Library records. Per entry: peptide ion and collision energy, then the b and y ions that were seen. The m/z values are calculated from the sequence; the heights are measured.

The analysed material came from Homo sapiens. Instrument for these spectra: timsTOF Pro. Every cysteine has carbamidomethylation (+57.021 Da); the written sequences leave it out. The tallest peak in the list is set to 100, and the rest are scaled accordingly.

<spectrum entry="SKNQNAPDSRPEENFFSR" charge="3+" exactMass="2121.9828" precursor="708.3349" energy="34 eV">
<mz>330.177 572.279 634.805 692.318 740.844 776.363 833.384 855.396 897.414 954.435 1025.469</mz>
<RelativeIntensity>40 41 92 5 63 61 52 100 43 85 64</RelativeIntensity>
<label>"b_3" "b_5" "y_10(2+)" "y_11(2+)" "y_12(2+)" "y_13(2+)" "y_14(2+)" "b_8" "y_15(2+)" "y_16(2+)" "y_8"</label>
</spectrum>

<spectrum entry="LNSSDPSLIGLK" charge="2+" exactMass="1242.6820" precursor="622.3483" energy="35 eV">
<mz>228.134 315.166 430.302 517.225 727.471 842.498 929.530 1016.562 1130.605</mz>
<RelativeIntensity>60 73 43 45 79 8 28 100 50</RelativeIntensity>
<label>"b_2" "b_3" "y_4" "b_5" "y_7" "y_8" "y_9" "y_10" "y_11"</label>
</spectrum>

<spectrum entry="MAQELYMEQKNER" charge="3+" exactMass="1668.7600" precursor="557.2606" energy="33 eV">
<mz>304.162 337.683 418.204 467.724 546.299 549.256 605.798 674.358 769.867 803.401 934.441 1097.504 1339.631</mz>
<RelativeIntensity>62 100 66 16 55 73 56 49 81 32 38 20 16</RelativeIntensity>
<label>"y_2" "y_5(2+)" "y_3" "y_7(2+)" "y_4" "y_8(2+)" "y_9(2+)" "y_5" "y_12(2+)" "y_6" "y_7" "y_8" "y_10"</label>
</spectrum>

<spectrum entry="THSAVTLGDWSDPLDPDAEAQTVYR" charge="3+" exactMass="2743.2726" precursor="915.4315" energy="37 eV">
<mz>338.182 441.719 575.280 632.794 666.357 710.383 737.394 737.862 866.437 882.432 1052.501 1068.511 1125.021 1149.553 1264.580 1270.570 1285.588</mz>
<RelativeIntensity>53 77 100 65 52 52 91 90 82 74 49 24 51 24 25 86 21</RelativeIntensity>
<label>"y_2" "b_9(2+)" "y_10(2+)" "y_11(2+)" "y_5" "b_7" "y_6" "y_13(2+)" "y_7" "b_9" "y_9" "b_10" "y_20(2+)" "y_10" "y_11" "b_12" "b_24(2+)"</label>
</spectrum>

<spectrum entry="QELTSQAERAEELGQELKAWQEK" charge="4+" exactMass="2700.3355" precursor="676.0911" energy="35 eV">
<mz>371.193 395.216 404.214 451.758 516.280 590.293 608.820 661.330 687.331 771.873 789.425 835.903 902.509 1008.013 1031.552 1043.512 1159.611 1216.632</mz>
<RelativeIntensity>59 72 59 96 100 75 63 55 73 73 17 87 39 48 8 69 44 89</RelativeIntensity>
<label>"b_3" "y_6(2+)" "y_3" "y_7(2+)" "y_8(2+)" "y_4" "y_10(2+)" "y_5" "b_6" "b_14(2+)" "y_6" "b_15(2+)" "y_7" "y_17(2+)" "y_8" "b_9" "y_9" "y_10"</label>
</spectrum>

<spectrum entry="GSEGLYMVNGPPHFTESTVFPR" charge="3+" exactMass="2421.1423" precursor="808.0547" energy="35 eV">
<mz>272.172 274.103 331.125 419.240 444.209 607.272 659.333 706.388 707.859 736.370 738.313 793.392 794.367 835.431 837.381 842.926 908.446 936.479 989.978 1008.445 1046.520 1075.030 1075.996 1083.547 1317.659</mz>
<RelativeIntensity>68 53 28 34 22 33 47 34 100 25 13 61 29 44 22 56 42 32 56 23 45 40 38 6 32</RelativeIntensity>
<label>"y_2" "b_3" "b_4" "y_3" "b_5" "b_6" "y_11(2+)" "y_6" "y_12(2+)" "y_13(2+)" "b_7" "y_14(2+)" "b_15(2+)" "y_7" "b_8" "y_15(2+)" "y_16(2+)" "y_8" "y_17(2+)" "b_10" "y_18(2+)" "y_19(2+)" "b_20(2+)" "y_9" "y_11"</label>
</spectrum>